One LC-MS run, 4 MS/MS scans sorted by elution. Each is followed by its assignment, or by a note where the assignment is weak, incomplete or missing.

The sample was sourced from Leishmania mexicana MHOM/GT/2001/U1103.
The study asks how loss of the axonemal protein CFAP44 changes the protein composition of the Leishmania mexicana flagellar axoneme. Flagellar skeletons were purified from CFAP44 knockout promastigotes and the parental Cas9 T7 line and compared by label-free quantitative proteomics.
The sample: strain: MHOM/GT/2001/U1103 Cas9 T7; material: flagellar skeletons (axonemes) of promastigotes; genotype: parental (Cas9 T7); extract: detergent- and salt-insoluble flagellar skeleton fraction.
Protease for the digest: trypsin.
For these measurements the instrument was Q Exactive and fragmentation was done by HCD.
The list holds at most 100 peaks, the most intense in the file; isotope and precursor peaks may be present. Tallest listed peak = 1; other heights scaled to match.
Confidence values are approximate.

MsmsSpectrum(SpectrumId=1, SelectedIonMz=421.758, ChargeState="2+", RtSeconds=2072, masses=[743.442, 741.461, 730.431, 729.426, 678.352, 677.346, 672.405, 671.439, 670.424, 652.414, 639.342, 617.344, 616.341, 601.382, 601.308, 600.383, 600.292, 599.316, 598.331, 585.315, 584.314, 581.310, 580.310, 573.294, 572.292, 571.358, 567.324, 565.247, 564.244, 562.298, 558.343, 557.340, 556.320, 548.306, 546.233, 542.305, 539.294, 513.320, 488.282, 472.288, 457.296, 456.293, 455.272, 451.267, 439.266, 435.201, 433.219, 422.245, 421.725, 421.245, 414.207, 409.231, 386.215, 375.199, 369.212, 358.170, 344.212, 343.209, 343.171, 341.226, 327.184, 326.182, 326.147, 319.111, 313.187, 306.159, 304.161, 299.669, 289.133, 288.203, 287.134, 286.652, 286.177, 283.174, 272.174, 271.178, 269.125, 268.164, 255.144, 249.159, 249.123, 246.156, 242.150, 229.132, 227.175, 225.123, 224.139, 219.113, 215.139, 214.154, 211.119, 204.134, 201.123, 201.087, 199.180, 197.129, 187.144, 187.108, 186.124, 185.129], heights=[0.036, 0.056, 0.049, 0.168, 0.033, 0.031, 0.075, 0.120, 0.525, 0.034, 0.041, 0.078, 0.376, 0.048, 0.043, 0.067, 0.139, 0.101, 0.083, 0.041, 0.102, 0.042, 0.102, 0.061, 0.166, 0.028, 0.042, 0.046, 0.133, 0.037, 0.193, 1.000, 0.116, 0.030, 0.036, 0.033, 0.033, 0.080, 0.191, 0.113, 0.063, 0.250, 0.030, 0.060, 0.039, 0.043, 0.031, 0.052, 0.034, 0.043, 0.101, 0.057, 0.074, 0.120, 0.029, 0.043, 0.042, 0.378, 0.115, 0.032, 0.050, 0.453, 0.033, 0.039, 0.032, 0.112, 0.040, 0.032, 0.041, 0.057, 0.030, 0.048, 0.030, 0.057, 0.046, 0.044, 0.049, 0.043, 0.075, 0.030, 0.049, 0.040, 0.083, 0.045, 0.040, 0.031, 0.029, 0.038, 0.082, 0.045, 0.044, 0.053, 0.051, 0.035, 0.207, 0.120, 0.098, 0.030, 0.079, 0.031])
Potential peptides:
- TAITLPAR, 98%
Modifications: none
Observed mass: 841.501 Da
Stretches of unproven order: A7-R8
Ion assignments:
| m/z | ion |
|---|---|
| 557.340 | y5 |
| 670.424 | y6 |
| 326.182 | y3-NH3 |
| 343.209 | y3 |
| 456.293 | y4 |
| 558.343 | y5 M+1 |
| 457.296 | y4 M+1 |
| 741.461 | y7 |
| 327.184 | y3-NH3 M+1 |
| 229.132 | y2-NH3 |
| 268.164 | b3-H2O |
| 344.212 | y3 M+1 |
| 246.156 | y2 |
| 439.266 | y4-NH3 |
| 652.414 | y6-H2O |
| 286.177 | b3 |
| 369.212 | b4-H2O |
Apparently also in the isolation window: ALRNEVEYLR/3 at m/z 421.57, with b2 185.129, y2 288.203, b3 341.226, y3 451.267, b4 455.272, y4 580.310, b5 584.314

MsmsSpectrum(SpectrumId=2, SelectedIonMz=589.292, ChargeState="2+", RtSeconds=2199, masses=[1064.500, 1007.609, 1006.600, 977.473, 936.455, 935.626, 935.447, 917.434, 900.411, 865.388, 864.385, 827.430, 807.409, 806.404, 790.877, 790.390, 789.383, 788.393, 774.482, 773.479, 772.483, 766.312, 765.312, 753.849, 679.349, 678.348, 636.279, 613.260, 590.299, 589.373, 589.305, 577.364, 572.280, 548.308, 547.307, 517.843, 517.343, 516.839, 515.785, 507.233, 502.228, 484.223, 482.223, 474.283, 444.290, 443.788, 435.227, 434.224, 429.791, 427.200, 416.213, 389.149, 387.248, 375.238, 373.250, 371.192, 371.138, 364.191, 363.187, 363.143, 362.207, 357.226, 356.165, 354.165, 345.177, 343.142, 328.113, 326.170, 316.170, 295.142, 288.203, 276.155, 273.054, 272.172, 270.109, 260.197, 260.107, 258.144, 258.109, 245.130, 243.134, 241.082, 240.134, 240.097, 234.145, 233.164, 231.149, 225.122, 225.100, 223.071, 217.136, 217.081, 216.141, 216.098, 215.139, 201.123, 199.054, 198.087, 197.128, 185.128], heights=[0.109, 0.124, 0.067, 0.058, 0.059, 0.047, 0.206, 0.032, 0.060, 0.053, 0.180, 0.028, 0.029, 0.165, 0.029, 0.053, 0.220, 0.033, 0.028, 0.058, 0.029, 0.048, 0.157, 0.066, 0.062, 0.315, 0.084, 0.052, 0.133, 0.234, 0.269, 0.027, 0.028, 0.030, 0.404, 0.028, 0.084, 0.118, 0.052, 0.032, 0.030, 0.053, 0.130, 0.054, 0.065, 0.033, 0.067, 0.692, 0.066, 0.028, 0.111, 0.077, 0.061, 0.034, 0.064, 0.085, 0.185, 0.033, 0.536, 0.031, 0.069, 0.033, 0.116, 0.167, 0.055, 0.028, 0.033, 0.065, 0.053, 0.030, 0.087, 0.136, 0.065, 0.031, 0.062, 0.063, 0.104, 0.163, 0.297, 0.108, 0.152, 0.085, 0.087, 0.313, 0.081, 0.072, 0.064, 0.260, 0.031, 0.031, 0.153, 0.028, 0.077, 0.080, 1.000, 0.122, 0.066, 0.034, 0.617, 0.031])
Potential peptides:
- ELEQMIASEK, 99%
Modifications: none
Observed mass: 1176.569 Da
Stretches of unproven order: E1-L2, E9-K10
Ion assignments:
| m/z | ion |
|---|---|
| 215.139 | a2 |
| 434.224 | y4 |
| 363.187 | y3 |
| 547.307 | y5 |
| 678.348 | y6 |
| 240.097 | internal EQ-H2O |
| 258.109 | internal EQ |
| 225.122 | b2-H2O |
| 789.383 | y7-NH3 |
| 935.447 | y8 |
| 371.138 | internal EQM-H2O |
| 354.165 | b3-H2O |
| 806.404 | y7 |
| 258.144 | y2-H2O |
| 217.136 | internal MI-CO |
| 243.134 | b2 |
| 276.155 | y2 |
| 482.223 | b4-H2O |
| 416.213 | y4-H2O |
| 245.130 | internal MI |
| 260.107 | internal QM |
| 371.192 | internal LEQ |
| 389.149 | internal EQM |
| 216.141 | a2 M+1 |
| 435.227 | y4 M+1 |
| 679.349 | y6 M+1 |
| 936.455 | y8 M+1 |
| 345.177 | y3-H2O |
| 790.390 | y7-NH3 M+1 |
| 316.170 | internal MIA |
| 613.260 | b5-H2O |
| 364.191 | y3 M+1 |
| 788.393 | y7-H2O |
| 917.434 | y8-H2O |
| 185.128 | internal IA |
| 548.308 | y5 M+1 |
| 807.409 | y7 M+1 |
| 217.081 | internal SE |

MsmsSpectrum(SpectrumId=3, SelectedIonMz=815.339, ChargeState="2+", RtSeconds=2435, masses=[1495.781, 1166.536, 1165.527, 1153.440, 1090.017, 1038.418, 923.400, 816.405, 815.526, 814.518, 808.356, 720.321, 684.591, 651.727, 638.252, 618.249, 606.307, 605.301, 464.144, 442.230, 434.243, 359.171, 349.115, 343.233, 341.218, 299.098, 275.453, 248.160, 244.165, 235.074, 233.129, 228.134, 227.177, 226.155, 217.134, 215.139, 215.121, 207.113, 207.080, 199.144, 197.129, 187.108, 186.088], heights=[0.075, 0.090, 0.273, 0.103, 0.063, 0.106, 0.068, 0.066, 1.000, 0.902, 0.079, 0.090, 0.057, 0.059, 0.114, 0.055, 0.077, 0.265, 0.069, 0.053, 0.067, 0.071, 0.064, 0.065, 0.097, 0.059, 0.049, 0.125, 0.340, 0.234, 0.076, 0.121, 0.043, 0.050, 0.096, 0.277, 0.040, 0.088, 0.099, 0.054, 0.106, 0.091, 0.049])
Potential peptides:
- EISFDDADVSC[+57.0215]ESR, 85%
Modifications: carbamidomethylation on C11
Observed mass: 1628.663 Da
Stretches of unproven order: E1-F4, A7-V9, S10-R14
Ion assignments:
| m/z | ion |
|---|---|
| 215.139 | a2 |
| 638.252 | y5 |
| 1038.418 | y9 |
| 1153.440 | y10 |
| 923.400 | y8 |

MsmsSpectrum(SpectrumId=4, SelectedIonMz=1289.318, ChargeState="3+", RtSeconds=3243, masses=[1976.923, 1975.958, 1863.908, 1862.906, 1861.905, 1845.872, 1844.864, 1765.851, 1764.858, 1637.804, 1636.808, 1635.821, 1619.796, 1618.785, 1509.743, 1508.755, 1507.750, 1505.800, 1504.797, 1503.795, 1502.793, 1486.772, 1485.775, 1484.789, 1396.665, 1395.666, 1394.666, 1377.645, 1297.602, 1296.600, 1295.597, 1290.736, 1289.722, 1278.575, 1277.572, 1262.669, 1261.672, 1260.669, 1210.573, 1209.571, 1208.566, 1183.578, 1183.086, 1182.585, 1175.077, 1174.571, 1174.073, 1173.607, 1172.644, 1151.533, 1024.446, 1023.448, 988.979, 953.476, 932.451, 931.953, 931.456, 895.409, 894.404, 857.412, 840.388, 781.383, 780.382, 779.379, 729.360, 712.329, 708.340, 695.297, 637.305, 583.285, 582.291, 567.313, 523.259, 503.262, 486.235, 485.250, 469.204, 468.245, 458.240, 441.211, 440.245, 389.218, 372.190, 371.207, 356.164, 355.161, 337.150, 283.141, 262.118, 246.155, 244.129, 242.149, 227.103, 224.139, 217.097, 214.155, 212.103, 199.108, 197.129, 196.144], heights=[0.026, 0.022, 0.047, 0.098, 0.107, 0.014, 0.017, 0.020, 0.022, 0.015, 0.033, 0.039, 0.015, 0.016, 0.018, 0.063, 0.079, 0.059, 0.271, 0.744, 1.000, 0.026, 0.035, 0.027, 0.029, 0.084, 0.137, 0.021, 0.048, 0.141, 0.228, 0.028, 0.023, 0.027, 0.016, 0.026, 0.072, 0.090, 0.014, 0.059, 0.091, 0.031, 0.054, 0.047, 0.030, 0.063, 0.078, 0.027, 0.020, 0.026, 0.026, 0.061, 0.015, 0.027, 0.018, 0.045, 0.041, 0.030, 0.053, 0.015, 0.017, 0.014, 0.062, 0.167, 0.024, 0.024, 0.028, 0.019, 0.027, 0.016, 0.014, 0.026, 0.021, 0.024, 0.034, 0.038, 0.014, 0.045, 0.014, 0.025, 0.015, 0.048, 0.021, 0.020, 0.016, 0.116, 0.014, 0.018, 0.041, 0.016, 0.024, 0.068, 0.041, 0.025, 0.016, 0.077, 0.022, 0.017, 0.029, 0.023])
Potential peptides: unassigned
Observed mass: 3864.932 Da